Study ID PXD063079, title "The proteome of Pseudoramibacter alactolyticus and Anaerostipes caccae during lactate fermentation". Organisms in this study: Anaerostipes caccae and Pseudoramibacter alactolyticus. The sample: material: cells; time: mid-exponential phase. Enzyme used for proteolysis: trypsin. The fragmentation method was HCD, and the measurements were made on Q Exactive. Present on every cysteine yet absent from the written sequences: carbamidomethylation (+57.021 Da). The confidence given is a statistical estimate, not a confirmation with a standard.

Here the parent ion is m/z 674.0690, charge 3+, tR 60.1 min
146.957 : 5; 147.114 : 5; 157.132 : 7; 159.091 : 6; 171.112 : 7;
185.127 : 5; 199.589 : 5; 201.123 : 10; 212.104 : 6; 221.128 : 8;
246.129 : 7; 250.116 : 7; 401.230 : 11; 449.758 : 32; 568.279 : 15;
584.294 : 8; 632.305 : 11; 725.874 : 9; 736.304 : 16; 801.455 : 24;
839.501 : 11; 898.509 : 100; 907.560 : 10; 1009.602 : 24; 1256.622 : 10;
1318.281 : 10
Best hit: EKAILIGGGIGIPPMLELAK
Match confidence: probable, 90%
PTMs: none
Molecular formula: C93H162N22O25S
Explained intensity: 68%
Bond coverage: 5 of 19
Protein match: Dihydroorotate dehydrogenase B (NAD(+)), electron transfer subunit (pyrK, B0MGR0)
Observed mass: 2019.185 Da
Peak labels:
- 147.114: y1
- 157.132: internal AI-CO
- 171.112: internal IG
- 185.127: internal AI
- 201.123: y2-NH3
- 401.230: y7^2
- 449.758: y8^2
- 568.279: internal PPMLE
- 801.455: y7
- 839.501: b9
- 898.509: y8
- 1009.602: b11